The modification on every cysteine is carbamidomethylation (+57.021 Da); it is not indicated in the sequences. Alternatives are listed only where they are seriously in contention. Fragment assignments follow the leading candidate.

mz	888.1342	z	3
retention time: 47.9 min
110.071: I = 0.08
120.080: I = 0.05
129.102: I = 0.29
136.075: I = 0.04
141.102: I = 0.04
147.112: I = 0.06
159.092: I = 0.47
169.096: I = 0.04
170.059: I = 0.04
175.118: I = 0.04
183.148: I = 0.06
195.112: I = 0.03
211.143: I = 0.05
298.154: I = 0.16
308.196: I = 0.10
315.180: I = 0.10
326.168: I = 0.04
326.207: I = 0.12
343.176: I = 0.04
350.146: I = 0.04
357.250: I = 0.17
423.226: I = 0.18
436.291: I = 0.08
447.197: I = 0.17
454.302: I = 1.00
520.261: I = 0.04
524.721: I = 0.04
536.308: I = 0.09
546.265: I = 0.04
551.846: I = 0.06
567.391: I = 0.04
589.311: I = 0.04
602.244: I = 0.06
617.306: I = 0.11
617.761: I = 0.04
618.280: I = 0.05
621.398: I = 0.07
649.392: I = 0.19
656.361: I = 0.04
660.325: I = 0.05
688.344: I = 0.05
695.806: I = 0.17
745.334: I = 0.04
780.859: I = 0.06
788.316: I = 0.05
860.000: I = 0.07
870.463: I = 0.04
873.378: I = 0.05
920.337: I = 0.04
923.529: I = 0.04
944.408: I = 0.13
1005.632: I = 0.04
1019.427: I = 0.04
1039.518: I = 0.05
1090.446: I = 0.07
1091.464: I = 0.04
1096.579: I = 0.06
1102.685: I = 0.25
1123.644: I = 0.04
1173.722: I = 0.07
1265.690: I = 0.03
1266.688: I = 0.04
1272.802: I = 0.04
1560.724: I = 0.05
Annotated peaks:
110.071 → immonium H
129.102 → a2
141.102 → internal-AP-28
147.112 → y1
159.092 → immonium W
169.096 → internal-AP
183.148 → internal-PL-28
195.112 → internal-PP
211.143 → internal-PL
308.196 → internal-PPL
315.180 → a3
343.176 → b3
350.146 → internal-PHD
357.250 → y3
423.226 → internal-PPLD
436.291 → y4-18
447.197 → internal-PPHD
454.302 → y4
536.308 → internal-PPLDL
546.265 → internal-PPHDV
551.846 → y10(2+)
567.391 → y5
617.306 → internal-PPHDVA
649.392 → internal-PPLDLL
695.806 → b13(2+)
745.334 → b14(2+)
780.859 → b15(2+)
860.000 → y16(2+)
873.378 → b8
944.408 → b9
1005.632 → y9
1039.518 → b20-18(2+)
1096.579 → y21(2+)
1102.685 → y10
1173.722 → y11
1272.802 → y12
1560.724 → b15
ID: GVWKGDDDAPPHDVAPPLDLLPPIK [99%]
PTMs: none
Chemical formula: C123H188N30O36
Calculated mass: 2661.3803 Da
Share of listed intensity explained: 77%
Observed mass: 2661.381 Da

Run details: Conditions of this sample: run type: standard. For these spectra the fragmentation method was HCD. Origin: chemical peptide synthesis.